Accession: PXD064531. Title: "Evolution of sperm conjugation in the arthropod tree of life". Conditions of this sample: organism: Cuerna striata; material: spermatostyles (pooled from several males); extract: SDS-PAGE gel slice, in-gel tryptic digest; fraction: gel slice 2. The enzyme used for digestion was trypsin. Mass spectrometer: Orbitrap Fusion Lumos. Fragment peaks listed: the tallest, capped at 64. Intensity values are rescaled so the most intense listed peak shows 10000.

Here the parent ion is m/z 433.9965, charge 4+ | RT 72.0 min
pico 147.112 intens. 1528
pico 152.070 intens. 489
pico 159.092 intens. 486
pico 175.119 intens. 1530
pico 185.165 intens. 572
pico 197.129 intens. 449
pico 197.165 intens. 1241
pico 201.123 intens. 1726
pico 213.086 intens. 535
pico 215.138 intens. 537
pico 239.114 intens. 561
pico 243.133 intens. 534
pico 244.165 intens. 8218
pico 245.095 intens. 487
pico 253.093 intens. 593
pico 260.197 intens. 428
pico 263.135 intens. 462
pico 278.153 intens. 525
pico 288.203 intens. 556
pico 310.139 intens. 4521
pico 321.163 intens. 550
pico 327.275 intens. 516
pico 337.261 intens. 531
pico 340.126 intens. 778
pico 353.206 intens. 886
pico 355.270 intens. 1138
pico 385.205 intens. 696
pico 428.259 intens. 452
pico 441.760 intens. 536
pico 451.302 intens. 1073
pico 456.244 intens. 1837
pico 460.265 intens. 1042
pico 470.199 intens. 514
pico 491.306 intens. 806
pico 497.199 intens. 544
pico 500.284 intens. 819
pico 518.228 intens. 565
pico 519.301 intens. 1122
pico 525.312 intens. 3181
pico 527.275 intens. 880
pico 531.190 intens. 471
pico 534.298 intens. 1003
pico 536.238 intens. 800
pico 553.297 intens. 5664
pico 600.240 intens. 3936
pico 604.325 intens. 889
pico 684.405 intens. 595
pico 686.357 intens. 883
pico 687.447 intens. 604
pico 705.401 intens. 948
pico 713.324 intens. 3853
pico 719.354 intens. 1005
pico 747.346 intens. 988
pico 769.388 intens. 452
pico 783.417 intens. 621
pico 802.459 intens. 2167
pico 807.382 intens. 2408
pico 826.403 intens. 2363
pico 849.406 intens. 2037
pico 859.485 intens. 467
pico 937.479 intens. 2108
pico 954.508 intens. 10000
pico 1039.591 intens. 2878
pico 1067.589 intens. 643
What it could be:
  KILPYSHDLIPPDPK - 99%
Modifications: none
Cleavages seen: 7 of 14
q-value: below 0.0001
Protein: Radial spoke head 1 homolog (g.18196, A0A1B6FDP7)
Location: 223-237
Neutral mass: 1731.957 Da
Assignments: 147.112: y1, 244.165: y2, 456.244: y4, 553.297: y5, 355.270: b3, 954.508: b8, 1067.589: b9, 534.298: b9 2+, 337.261: b3-H2O, 684.405: b6-H2O, 937.479: b8-NH3, 327.275: a3, 1039.591: a9, 310.139: PPD internal, 340.126: SHD internal, 600.240: PYSHD internal, 713.324: PYSHDL internal